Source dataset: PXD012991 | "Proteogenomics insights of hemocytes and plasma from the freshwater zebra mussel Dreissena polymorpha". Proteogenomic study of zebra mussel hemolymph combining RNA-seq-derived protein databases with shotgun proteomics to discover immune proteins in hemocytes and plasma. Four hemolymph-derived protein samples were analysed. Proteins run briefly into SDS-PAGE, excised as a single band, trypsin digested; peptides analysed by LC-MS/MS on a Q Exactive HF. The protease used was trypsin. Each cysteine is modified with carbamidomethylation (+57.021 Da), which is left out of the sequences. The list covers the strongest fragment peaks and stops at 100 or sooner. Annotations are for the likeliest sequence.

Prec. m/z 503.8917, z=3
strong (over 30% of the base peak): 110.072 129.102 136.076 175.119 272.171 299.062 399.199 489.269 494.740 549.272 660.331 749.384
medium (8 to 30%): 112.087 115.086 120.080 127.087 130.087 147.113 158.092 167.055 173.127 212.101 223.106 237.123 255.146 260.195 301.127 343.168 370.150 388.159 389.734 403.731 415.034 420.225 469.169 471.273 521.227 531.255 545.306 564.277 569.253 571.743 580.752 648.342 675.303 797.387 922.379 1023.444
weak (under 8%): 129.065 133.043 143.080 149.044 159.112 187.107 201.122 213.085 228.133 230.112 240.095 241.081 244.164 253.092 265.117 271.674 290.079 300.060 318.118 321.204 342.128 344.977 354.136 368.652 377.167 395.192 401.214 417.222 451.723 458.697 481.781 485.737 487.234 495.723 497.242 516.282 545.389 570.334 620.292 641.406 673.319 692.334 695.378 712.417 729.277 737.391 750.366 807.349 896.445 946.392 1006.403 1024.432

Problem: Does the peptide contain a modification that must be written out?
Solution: Nope.

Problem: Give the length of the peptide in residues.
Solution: It has 12 residues.

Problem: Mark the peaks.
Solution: immonium H = 110.072, immonium R-17 = 112.087, immonium Y = 136.076, y1-17 = 158.092, a2 = 159.112, y1 = 175.119, b2 = 187.107, y2-17 = 255.146, y2 = 272.171, internal-SYH-18 = 370.150, internal-SYH = 388.159, y3 = 401.214, internal-HTDD = 469.169, b4 = 487.234, y4 = 564.277, y9-18^2+ = 571.743, y9^2+ = 580.752, y5-17 = 675.303, y5 = 692.334, y7 = 922.379, b8 = 946.392, y8-17 = 1006.403, y8 = 1023.444

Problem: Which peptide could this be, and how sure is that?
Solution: VSYHTDDQYEPR
Chance of being right: 99%
Other contenders: n/a

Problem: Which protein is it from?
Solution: K Homology domain-containing protein (DPMN_139312, A0A9D4G8X1), residues 263 to 274.

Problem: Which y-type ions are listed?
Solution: y1, y2, y3, y4, y5, y7, y8 and y9.